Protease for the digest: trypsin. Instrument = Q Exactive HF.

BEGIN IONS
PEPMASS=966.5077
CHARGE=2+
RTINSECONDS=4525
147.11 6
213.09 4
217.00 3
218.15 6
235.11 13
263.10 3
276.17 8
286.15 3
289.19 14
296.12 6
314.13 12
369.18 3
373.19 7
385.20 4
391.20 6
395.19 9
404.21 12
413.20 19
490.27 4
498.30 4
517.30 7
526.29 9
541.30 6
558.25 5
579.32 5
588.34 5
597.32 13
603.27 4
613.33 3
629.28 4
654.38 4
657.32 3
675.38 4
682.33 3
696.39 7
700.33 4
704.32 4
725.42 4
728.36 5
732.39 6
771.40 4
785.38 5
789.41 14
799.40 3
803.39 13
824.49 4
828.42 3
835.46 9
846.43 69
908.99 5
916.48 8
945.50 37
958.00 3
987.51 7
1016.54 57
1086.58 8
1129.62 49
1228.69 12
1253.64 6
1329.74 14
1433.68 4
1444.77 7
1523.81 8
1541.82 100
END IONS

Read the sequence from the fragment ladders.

At charge 2+, a precursor m/z of 966.5077 gives a neutral mass of 1931.001 Da.

The y ladder begins at 19.018 (water plus a proton) and is read from the C-terminus:
y1 147.11: +128.09 = K
y2 218.15: +71.04 = A
y3 289.19: +71.04 = A
y4 404.21: +115.02 = D
y5 517.30: +113.09 = L/I
y6 588.34: +71.04 = A
y8 732.39: +144.05 = a gap (could be G + S, in either order)
y9 789.41: +57.02 = G
y10 846.43: +57.02 = G
y11 945.50: +99.07 = V
y12 1016.54: +71.04 = A
y13 1129.62: +113.08 = L/I
y14 1228.69: +99.07 = V
y15 1329.74: +101.05 = T
y16 1444.77: +115.03 = D
y17 1541.82: +97.05 = P
From the end of the y ladder to the whole peptide (MH+): 390.19 = unidentified residues

The b-ion series, read from the N-terminus, with a start of 1.007 (one proton):
b2 263.10: +262.09 = a gap (could be D + F, or M + M, in either order)
b3 391.20: +128.10 = K
b5 603.27: +212.07 = a gap (could be D + P, in either order)
b6 704.32: +101.05 = T
b7 803.39: +99.07 = V
b8 916.48: +113.09 = L/I
b9 987.51: +71.03 = A
b10 1086.58: +99.07 = V

Combined: <gap 262.09>KPDTVLAVGG<gap 144.05>ALDAAK. These steps give only the mass of each gap. Mass does not tell L from I, so L stands for either.

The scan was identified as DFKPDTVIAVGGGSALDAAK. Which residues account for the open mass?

DF accounts for the 262.09 gap (calc. 262.095).
GS accounts for the 144.05 gap (calc. 144.053).
Total: 1931.000 Da calculated, 1931.001 Da from the precursor.

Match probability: 99%
Matched peaks: y1 (147.11), internal-PD (213.09), y2 (218.15), a2 (235.11), b2 (263.10), internal-FK (276.17), y3 (289.19), internal-PDT-H2O (296.12), internal-PDT (314.13), b3-H2O (373.19), b3 (391.20), y4 (404.21), internal-PDTV (413.20), y5 (517.30), internal-PDTVI (526.29), y6 (588.34), internal-PDTVIA (597.32), b5 (603.27), b6 (704.32), y8 (732.39), b7-H2O (785.38), y9 (789.41), b7 (803.39), y10-H2O (828.42), y18^2 (835.46), y10 (846.43), y19^2 (908.99), b8 (916.48), y11 (945.50), precursor-NH3^2 (958.00), b9 (987.51), y12 (1016.54), b10 (1086.58), y13 (1129.62), y14 (1228.69), y15 (1329.74), y16 (1444.77), y17-H2O (1523.81), y17 (1541.82)